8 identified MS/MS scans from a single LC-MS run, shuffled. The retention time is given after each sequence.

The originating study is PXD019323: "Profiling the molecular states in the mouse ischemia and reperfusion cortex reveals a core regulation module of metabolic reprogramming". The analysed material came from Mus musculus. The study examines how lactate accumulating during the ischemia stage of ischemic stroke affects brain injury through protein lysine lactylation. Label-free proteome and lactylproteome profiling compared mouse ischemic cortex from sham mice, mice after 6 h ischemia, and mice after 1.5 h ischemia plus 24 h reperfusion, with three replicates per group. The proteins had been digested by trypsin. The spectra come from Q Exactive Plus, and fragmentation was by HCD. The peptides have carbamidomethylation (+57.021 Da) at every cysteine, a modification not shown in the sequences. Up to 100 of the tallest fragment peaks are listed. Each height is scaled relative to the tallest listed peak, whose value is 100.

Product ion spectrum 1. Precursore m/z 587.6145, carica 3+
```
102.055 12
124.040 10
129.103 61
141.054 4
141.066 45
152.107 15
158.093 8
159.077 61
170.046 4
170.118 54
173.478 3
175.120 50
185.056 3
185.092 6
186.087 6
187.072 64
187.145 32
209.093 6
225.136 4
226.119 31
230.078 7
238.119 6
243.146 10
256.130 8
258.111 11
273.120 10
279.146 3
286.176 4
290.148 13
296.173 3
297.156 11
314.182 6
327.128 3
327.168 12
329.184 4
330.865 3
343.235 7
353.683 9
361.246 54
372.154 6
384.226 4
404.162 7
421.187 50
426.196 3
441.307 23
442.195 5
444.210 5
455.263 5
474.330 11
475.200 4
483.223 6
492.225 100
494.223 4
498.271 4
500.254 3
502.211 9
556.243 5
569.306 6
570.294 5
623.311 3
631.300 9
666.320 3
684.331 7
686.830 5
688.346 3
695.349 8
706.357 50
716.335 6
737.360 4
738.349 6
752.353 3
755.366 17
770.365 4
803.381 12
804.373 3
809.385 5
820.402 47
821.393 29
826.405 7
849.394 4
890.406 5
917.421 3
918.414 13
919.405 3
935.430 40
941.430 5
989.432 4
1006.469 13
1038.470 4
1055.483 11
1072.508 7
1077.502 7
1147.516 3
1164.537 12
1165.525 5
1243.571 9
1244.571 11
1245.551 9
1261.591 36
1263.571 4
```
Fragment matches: 175.120 (y1); 290.148 (y2); 421.187 (y3); 492.225 (y4); 706.357 (y5); 353.683 (y5++); 820.402 (y6); 935.430 (y7); 1006.469 (y8); 1077.502 (y9); 1164.537 (y10); 1261.591 (y11); 631.300 (y11++); 695.349 (y12++); 187.072 (b2); 258.111 (b3); 372.154 (b4); 500.254 (b5); 684.331 (b7); 755.366 (b8); 826.405 (b9); 941.430 (b10); 1055.483 (b11); 158.093 (y1-NH3); 273.120 (y2-NH3); 404.162 (y3-NH3); 475.200 (y4-NH3); 688.346 (y5-H2O); 803.381 (y6-NH3); 917.421 (y7-H2O); 918.414 (y7-NH3); 989.432 (y8-NH3); 1147.516 (y10-NH3); 1243.571 (y11-H2O); 1244.571 (y11-NH3); 686.830 (y12-NH3++); 483.223 (b5-NH3); 666.320 (b7-H2O); 737.360 (b8-H2O); 738.349 (b8-NH3); 809.385 (b9-NH3); 159.077 (a2); 185.092 (internal-PS); 186.087 (internal-AN); 230.078 (internal-DN); 238.119 (internal-PSA-H2O); 243.146 (internal-NK); 256.130 (internal-PSA); 286.176 (internal-K[hydroxyisobutyryl]A); 314.182 (internal-ANK); 327.168 (internal-PSAA); 329.184 (internal-NK[hydroxyisobutyryl]); 384.226 (internal-KPSA); 442.195 (internal-PSAAD); 444.210 (internal-DNK[hydroxyisobutyryl]); 102.055 (immonium E)
Hits: {"GEANKPSAADNK[hydroxyisobutyryl]AMDR": 0.90}
RT: 7.6 min

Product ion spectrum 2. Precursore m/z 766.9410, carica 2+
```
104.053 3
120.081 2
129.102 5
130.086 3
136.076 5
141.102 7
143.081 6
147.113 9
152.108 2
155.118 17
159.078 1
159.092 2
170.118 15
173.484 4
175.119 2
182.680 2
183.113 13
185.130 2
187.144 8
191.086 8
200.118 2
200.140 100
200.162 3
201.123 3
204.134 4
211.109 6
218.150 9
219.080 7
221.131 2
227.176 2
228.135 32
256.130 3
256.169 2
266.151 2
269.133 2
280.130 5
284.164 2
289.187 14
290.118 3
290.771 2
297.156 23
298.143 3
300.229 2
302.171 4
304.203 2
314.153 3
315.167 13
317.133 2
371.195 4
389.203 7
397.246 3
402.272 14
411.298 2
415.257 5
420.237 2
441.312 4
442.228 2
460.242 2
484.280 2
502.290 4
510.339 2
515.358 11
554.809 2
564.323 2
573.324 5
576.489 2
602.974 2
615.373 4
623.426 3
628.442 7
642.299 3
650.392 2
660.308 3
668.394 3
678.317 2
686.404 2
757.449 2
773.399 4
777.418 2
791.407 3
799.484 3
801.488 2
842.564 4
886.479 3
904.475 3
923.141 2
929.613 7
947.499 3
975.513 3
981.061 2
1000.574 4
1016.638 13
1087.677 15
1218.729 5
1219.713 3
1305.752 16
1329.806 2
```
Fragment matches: 147.113 (y1); 218.150 (y2); 289.187 (y3); 402.272 (y4); 515.358 (y5); 628.442 (y6); 842.564 (y7); 929.613 (y8); 1016.638 (y9); 1087.677 (y10); 1218.729 (y11); 1305.752 (y12); 228.135 (b2); 315.167 (b3); 129.102 (y1-H2O); 130.086 (y1-NH3); 201.123 (y2-NH3); 211.109 (b2-NH3); 297.156 (b3-H2O); 298.143 (b3-NH3); 200.140 (a2); 143.081 (internal-AA); 159.078 (internal-AS); 185.130 (internal-LA); 191.086 (internal-SM-CO); 219.080 (internal-SM); 227.176 (internal-LL); 290.118 (internal-SMA); 302.171 (internal-SK[hydroxyisobutyryl]); 371.195 (internal-SSK[hydroxyisobutyryl]-H2O); 389.203 (internal-SSK[hydroxyisobutyryl]); 397.246 (internal-SK[hydroxyisobutyryl]L-H2O); 411.298 (internal-LLLA); 415.257 (internal-SK[hydroxyisobutyryl]L); 441.312 (internal-K[hydroxyisobutyryl]LL); 460.242 (internal-ASSK[hydroxyisobutyryl]); 502.290 (internal-SSK[hydroxyisobutyryl]L); 104.053 (immonium M)
Hits: {"NISMASSK[hydroxyisobutyryl]LLLAAK": 0.90}
RT: 36.6 min

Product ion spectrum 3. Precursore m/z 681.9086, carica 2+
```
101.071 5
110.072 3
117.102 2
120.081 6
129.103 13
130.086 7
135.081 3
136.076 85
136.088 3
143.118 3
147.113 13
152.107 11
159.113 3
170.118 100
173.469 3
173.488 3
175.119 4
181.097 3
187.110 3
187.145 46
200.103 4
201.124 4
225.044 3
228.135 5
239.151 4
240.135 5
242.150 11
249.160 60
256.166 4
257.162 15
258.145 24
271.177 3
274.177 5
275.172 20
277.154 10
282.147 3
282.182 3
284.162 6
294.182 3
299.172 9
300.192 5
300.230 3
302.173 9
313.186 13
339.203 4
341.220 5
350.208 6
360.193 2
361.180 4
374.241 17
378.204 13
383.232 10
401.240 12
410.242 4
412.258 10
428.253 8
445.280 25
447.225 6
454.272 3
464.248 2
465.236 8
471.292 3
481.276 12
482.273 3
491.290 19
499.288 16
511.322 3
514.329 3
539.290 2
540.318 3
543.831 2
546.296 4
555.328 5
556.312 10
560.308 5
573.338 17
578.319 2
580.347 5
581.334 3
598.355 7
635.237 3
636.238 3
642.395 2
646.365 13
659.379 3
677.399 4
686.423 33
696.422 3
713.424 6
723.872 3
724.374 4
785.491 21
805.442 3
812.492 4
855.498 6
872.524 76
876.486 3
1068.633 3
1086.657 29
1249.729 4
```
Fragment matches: 147.113 (y1); 275.172 (y2); 374.241 (y3); 445.280 (y4); 573.338 (y5); 686.423 (y6); 785.491 (y7); 872.524 (y8); 1086.657 (y9); 543.831 (y9++); 1249.729 (y10); 277.154 (b2); 491.290 (b3); 578.319 (b4); 677.399 (b5); 339.203 (b5++); 129.103 (y1-H2O); 130.086 (y1-NH3); 257.162 (y2-H2O); 258.145 (y2-NH3); 428.253 (y4-NH3); 556.312 (y5-NH3); 855.498 (y8-NH3); 1068.633 (y9-H2O); 560.308 (b4-H2O); 659.379 (b5-H2O); 249.160 (a2); 159.113 (internal-SV-CO); 187.110 (internal-SV); 200.103 (internal-QA); 228.135 (internal-VQ); 242.150 (internal-LQ); 274.177 (internal-K[hydroxyisobutyryl]S-CO); 282.182 (internal-SVL-H2O); 284.162 (internal-K[hydroxyisobutyryl]S-H2O); 299.172 (internal-QAV); 300.192 (internal-SVL); 302.173 (internal-K[hydroxyisobutyryl]S); 313.186 (internal-LQA); 341.220 (internal-VLQ); 350.208 (internal-YK[hydroxyisobutyryl]-CO); 378.204 (internal-YK[hydroxyisobutyryl]); 383.232 (internal-K[hydroxyisobutyryl]SV-H2O); 401.240 (internal-K[hydroxyisobutyryl]SV); 412.258 (internal-VLQA); 447.225 (internal-YK[hydroxyisobutyryl]S-H2O); 465.236 (internal-YK[hydroxyisobutyryl]S); 514.329 (internal-K[hydroxyisobutyryl]SVL); 101.071 (immonium Q); 136.076 (immonium Y)
Hits: {"IYK[hydroxyisobutyryl]SVLQAVQK": 0.90}
RT: 28.0 min

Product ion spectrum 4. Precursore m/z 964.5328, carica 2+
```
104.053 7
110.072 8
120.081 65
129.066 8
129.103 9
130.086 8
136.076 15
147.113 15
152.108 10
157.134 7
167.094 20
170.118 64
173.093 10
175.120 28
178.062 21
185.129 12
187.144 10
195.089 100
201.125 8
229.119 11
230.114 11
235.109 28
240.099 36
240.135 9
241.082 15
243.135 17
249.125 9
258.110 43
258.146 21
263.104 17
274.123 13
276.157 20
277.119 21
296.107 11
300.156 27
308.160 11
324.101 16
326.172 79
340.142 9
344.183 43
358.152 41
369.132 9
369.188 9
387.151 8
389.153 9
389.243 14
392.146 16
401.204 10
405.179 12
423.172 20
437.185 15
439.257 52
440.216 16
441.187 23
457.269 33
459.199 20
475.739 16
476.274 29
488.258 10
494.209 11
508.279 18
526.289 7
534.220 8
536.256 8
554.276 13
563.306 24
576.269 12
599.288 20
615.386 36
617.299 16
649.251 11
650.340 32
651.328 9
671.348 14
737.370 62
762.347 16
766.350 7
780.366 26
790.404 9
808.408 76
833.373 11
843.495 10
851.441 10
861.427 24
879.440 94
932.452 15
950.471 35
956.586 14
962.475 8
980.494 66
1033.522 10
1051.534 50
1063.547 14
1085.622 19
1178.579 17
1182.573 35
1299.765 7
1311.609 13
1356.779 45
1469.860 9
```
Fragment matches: 175.120 (y1); 615.386 (y5); 843.495 (y7); 956.586 (y8); 1085.622 (y9); 1299.765 (y10); 1356.779 (y11); 1469.860 (y12); 195.089 (b2); 358.152 (b3); 459.199 (b4); 340.142 (b3-H2O); 441.187 (b4-H2O); 554.276 (b5-H2O); 167.094 (a2); 110.072 (immonium H); 136.076 (immonium Y)
Hits: {"GHYTIGK[hydroxyisobutyryl]EIIDLVLDR": 0.90}
RT: 49.6 min

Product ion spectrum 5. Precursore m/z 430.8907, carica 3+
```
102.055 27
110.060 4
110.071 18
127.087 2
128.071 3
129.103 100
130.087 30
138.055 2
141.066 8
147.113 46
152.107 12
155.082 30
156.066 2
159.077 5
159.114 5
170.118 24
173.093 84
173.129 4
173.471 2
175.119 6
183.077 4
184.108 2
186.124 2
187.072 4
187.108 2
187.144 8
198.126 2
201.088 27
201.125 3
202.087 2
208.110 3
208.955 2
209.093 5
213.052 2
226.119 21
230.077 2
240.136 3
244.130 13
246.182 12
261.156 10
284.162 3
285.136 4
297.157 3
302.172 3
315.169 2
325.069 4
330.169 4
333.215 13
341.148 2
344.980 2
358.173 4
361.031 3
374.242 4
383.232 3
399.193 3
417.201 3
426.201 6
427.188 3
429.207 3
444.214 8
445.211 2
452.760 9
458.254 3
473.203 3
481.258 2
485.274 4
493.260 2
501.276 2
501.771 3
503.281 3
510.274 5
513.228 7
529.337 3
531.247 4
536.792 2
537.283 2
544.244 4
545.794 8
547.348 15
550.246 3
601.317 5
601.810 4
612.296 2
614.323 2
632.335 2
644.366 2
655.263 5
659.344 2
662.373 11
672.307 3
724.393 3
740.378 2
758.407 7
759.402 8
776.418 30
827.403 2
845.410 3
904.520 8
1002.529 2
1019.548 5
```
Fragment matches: 147.113 (y1); 246.182 (y2); 333.215 (y3); 547.348 (y4); 662.373 (y5); 776.418 (y6); 904.520 (y7); 452.760 (y7++); 1019.548 (y8); 510.274 (y8++); 545.794 (y9++); 201.088 (b2); 129.103 (y1-H2O); 130.087 (y1-NH3); 529.337 (y4-H2O); 644.366 (y5-H2O); 758.407 (y6-H2O); 536.792 (y9-H2O++); 537.283 (y9-NH3++); 183.077 (b2-H2O); 173.093 (a2); 244.130 (a3); 159.077 (internal-AD-CO); 159.114 (internal-SV-CO); 187.072 (internal-AD); 187.108 (internal-SV); 230.077 (internal-ND); 284.162 (internal-K[hydroxyisobutyryl]S-H2O); 302.172 (internal-K[hydroxyisobutyryl]S); 315.169 (internal-ADK); 330.169 (internal-DK[hydroxyisobutyryl]); 358.173 (internal-DKN); 417.201 (internal-DK[hydroxyisobutyryl]S); 444.214 (internal-NDK[hydroxyisobutyryl]); 473.203 (internal-DKND); 531.247 (internal-NDK[hydroxyisobutyryl]S); 102.055 (immonium E)
Hits: {"AEADKNDK[hydroxyisobutyryl]SVK": 0.90}
RT: 5.5 min

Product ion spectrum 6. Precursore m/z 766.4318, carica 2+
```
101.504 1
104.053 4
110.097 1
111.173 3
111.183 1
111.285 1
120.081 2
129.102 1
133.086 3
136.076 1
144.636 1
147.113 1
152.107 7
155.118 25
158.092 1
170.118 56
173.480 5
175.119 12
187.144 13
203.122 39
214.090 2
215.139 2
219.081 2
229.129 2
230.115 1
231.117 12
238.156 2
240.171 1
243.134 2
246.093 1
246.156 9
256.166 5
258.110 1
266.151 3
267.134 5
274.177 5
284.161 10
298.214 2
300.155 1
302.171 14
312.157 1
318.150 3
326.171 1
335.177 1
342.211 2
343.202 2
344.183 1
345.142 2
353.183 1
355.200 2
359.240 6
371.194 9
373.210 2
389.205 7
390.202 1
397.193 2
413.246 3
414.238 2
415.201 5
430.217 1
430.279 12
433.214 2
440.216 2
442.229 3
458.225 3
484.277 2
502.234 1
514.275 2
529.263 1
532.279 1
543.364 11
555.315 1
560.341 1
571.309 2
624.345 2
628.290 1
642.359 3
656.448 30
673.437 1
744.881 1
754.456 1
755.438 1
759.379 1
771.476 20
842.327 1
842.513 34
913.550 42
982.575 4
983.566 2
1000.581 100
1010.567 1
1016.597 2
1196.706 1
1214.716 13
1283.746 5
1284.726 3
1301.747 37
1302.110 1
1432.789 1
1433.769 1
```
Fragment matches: 175.119 (y1); 246.156 (y2); 359.240 (y3); 430.279 (y4); 543.364 (y5); 656.448 (y6); 771.476 (y7); 842.513 (y8); 913.550 (y9); 1000.581 (y10); 1214.716 (y11); 1301.747 (y12); 1432.789 (y13); 231.117 (b2); 318.150 (b3); 532.279 (b4); 158.092 (y1-NH3); 229.129 (y2-NH3); 342.211 (y3-NH3); 754.456 (y7-NH3); 982.575 (y10-H2O); 1196.706 (y11-H2O); 1283.746 (y12-H2O); 1284.726 (y12-NH3); 514.275 (b4-H2O); 203.122 (a2); 219.081 (internal-MS); 230.115 (internal-SAA); 256.166 (internal-ALA); 258.110 (internal-AAD); 274.177 (internal-SK[hydroxyisobutyryl]-CO); 284.161 (internal-SK[hydroxyisobutyryl]-H2O); 298.214 (internal-IIA); 300.155 (internal-ADI); 302.171 (internal-SK[hydroxyisobutyryl]); 345.142 (internal-SAAD); 355.200 (internal-K[hydroxyisobutyryl]SA-H2O); 371.194 (internal-AADI); 373.210 (internal-K[hydroxyisobutyryl]SA); 389.205 (internal-SK[hydroxyisobutyryl]S); 415.201 (internal-MSK[hydroxyisobutyryl]-H2O); 433.214 (internal-MSK[hydroxyisobutyryl]); 104.053 (immonium M)
Hits: {"VMSK[hydroxyisobutyryl]SAADIIALAR": 0.90}
RT: 38.0 min

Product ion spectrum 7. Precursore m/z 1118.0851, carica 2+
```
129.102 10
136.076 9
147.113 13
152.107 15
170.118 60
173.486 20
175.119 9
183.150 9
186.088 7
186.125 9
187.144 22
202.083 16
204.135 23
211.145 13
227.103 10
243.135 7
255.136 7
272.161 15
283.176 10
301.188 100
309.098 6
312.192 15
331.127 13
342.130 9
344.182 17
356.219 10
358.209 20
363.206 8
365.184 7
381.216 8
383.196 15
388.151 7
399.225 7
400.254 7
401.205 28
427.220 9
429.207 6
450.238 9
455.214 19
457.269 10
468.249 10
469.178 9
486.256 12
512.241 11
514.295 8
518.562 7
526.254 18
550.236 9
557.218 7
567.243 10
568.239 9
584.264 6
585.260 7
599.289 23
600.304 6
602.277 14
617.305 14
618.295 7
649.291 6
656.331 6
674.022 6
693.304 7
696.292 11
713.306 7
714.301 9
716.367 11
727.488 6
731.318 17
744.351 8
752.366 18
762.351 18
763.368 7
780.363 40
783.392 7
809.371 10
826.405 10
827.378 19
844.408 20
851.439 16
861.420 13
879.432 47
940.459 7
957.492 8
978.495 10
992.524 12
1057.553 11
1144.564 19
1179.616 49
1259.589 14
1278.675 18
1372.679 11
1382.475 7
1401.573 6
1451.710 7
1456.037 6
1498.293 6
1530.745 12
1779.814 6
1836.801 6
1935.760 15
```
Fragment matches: 147.113 (y1); 204.135 (y2); 301.188 (y3); 400.254 (y4); 1179.616 (y11); 1278.675 (y12); 202.083 (b2); 331.127 (b3); 388.151 (b4); 602.277 (b5); 731.318 (b6); 844.408 (b7); 957.492 (b8); 129.102 (y1-H2O); 186.125 (y2-H2O); 283.176 (y3-H2O); 763.368 (y7-H2O); 584.264 (b5-H2O); 585.260 (b5-NH3); 713.306 (b6-H2O); 714.301 (b6-NH3); 826.405 (b7-H2O); 827.378 (b7-NH3); 940.459 (b8-NH3); 312.192 (internal-PLT); 356.219 (internal-ELL); 383.196 (internal-EGK[hydroxyisobutyryl]-H2O); 399.225 (internal-PLTS); 401.205 (internal-EGK[hydroxyisobutyryl]); 457.269 (internal-K[hydroxyisobutyryl]EL); 469.178 (internal-SSMY); 486.256 (internal-PLTSS); 136.076 (immonium Y)
Hits: {"SNEGK[hydroxyisobutyryl]ELLVPLTSSMYVPGK": 0.90}
RT: 44.0 min

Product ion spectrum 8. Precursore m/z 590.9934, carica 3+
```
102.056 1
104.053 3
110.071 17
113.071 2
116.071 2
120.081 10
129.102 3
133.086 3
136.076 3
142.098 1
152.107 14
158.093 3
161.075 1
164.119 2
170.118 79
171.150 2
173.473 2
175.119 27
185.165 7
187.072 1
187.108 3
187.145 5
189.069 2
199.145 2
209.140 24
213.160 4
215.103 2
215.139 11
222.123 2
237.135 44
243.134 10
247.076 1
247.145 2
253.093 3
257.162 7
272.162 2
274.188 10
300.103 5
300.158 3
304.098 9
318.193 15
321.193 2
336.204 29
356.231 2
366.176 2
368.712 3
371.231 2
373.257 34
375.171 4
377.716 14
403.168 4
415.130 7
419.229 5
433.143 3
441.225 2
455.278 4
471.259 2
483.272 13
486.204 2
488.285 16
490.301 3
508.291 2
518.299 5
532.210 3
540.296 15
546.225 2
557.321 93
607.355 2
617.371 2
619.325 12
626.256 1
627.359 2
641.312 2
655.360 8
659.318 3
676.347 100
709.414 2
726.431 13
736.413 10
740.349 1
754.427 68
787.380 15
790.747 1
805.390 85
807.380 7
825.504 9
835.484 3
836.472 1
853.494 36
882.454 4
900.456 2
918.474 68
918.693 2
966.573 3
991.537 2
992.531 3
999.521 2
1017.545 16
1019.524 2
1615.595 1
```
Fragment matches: 175.119 (y1); 274.188 (y2); 373.257 (y3); 488.285 (y4); 619.325 (y5); 676.347 (y6); 805.390 (y7); 918.474 (y8); 1017.545 (y9); 237.135 (b2); 336.204 (b3); 483.272 (b4); 540.296 (b5); 754.427 (b6); 377.716 (b6++); 853.494 (b7); 966.573 (b8); 158.093 (y1-NH3); 257.162 (y2-NH3); 356.231 (y3-NH3); 471.259 (y4-NH3); 659.318 (y6-NH3); 787.380 (y7-H2O); 900.456 (y8-H2O); 318.193 (b3-H2O); 736.413 (b6-H2O); 368.712 (b6-H2O++); 835.484 (b7-H2O); 836.472 (b7-NH3); 209.140 (a2); 455.278 (a4); 726.431 (a6); 825.504 (a7); 161.075 (internal-GM-CO); 171.150 (internal-VV-CO); 185.165 (internal-VL-CO); 187.072 (internal-EG); 187.108 (internal-DV-CO); 189.069 (internal-GM); 199.145 (internal-VV); 213.160 (internal-VL); 215.103 (internal-DV); 215.139 (internal-LE-CO); 243.134 (internal-LE); 247.076 (internal-MD); 247.145 (internal-VF); 272.162 (internal-GK[hydroxyisobutyryl]); 300.158 (internal-LEG); 304.098 (internal-GMD); 371.231 (internal-GK[hydroxyisobutyryl]V); 403.168 (internal-GMDV); 419.229 (internal-FGK[hydroxyisobutyryl]); 433.143 (internal-EGMD); 518.299 (internal-VFGK[hydroxyisobutyryl]); 102.056 (immonium E); 104.053 (immonium M); 110.071 (immonium H); 120.081 (immonium F)
Hits: {"HVVFGK[hydroxyisobutyryl]VLEGMDVVR": 0.90}
RT: 38.2 min